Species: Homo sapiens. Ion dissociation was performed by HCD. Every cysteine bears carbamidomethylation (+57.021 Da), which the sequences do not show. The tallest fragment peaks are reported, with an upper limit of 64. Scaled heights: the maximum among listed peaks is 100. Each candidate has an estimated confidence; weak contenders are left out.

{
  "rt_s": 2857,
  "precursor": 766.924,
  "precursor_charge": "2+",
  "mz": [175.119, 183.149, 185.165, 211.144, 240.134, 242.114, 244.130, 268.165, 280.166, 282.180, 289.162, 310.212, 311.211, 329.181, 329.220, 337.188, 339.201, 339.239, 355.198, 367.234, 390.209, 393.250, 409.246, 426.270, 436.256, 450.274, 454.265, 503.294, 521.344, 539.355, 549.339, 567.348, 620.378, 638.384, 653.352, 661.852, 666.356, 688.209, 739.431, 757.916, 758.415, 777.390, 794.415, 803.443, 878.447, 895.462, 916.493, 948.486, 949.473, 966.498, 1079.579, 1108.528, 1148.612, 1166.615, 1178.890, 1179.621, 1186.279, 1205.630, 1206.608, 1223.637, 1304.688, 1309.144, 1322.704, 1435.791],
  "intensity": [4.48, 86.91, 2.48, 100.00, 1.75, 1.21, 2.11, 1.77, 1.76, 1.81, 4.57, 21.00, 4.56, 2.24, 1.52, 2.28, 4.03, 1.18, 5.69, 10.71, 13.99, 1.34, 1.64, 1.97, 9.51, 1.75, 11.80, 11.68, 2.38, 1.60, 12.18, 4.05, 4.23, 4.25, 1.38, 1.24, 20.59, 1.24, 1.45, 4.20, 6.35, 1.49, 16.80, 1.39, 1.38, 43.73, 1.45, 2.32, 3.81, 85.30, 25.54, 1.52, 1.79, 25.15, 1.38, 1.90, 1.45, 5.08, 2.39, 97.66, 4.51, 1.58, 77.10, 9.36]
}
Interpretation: PLVGSIATQYLTNR, very strong, 99%
Modifications: none | Calculated mass: 1531.8358 Da | Source protein: Ubiquitin-conjugating enzyme E2 E3 (UBE2E3, Q969T4) | Observed mass: 1531.833 Da | Order taken from the database: none
Fragment assignments: [(175.119, "y1 +R"), (289.162, "y2 +N"), (390.209, "y3 +T"), (503.294, "y4 +L"), (666.356, "y5 +Y"), (794.415, "y6 +Q"), (895.462, "y7 +T"), (966.498, "y8 +A"), (1079.579, "y9 +I"), (1166.615, "y10 +S"), (1223.637, "y11 +G"), (1322.704, "y12 +V"), (661.852, "y12 2+"), (1435.791, "y13 +L"), (211.144, "b2 +PL"), (310.212, "b3 +V"), (367.234, "b4 +G"), (454.265, "b5 +S"), (567.348, "b6 +I"), (638.384, "b7 +A"), (739.431, "b8 +T"), (777.390, "y6-NH3"), (948.486, "y8-H2O"), (949.473, "y8-NH3"), (1148.612, "y10-H2O"), (1205.630, "y11-H2O"), (1206.608, "y11-NH3"), (1304.688, "y12-H2O"), (436.256, "b5-H2O"), (549.339, "b6-H2O"), (620.378, "b7-H2O"), (183.149, "a2"), (339.239, "a4"), (426.270, "a5"), (539.355, "a6"), (757.916, "p-H2O 2+"), (758.415, "p-NH3 2+"), (244.130, "VGS internal"), (329.181, "LTN internal")]